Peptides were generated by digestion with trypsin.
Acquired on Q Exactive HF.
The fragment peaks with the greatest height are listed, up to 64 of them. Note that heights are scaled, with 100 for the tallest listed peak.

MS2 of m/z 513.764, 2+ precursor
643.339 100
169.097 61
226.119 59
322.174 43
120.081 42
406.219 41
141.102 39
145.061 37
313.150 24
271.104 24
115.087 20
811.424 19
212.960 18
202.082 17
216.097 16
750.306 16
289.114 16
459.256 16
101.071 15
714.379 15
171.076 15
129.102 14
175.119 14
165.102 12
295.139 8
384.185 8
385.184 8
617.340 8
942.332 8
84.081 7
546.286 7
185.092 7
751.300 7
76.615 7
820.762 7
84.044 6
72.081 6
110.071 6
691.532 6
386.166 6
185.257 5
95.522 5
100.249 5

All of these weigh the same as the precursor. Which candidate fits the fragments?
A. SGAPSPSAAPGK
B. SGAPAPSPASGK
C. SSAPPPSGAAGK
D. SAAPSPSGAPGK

B - SGAPAPSPASGK. b and y ions matched: 6 for A, 11 for B, 0 for C and 0 for D.

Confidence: 0.99
Peaks accounted for:
643.339: y(7)
169.097: int AP
226.119: int GAP
322.174: y(7)(2+)
406.219: y(9)(2+)
141.102: int AP-28
145.061: b(2)
313.150: b(4)
811.424: y(9)
216.097: b(3)
459.256: y(5)
714.379: y(8)
129.102: y(1)-18
295.139: b(4)-18
384.185: b(5)
84.081: immonium K-17
546.286: y(6)
185.092: int PS